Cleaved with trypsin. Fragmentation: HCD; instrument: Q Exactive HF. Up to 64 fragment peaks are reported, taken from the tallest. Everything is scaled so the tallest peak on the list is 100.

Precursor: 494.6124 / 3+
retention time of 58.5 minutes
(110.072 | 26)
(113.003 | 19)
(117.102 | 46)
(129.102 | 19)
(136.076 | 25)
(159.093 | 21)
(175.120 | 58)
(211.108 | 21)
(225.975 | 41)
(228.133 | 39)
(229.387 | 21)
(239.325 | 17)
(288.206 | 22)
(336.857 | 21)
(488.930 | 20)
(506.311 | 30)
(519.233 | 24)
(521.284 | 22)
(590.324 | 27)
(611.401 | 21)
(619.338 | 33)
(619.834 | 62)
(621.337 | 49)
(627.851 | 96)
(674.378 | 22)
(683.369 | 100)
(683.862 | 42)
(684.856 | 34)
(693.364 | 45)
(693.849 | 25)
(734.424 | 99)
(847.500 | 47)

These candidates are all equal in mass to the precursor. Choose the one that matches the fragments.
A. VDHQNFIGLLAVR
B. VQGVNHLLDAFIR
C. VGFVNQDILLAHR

Option: B; peptide: VQGVNHLLDAFIR. Tally of matched b and y ions: 1 for A, 8 for B and 1 for C.

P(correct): 0.99
Peak labels:
683.369	y12-NH3²⁺
734.424	y6
627.851	y11²⁺
175.120	y1
621.337	y5
847.500	y7
228.133	b2
619.338	y11-NH3²⁺
506.311	y4
110.072	Imm-H
288.206	y2
211.108	b2-NH3
488.930	p-NH3³⁺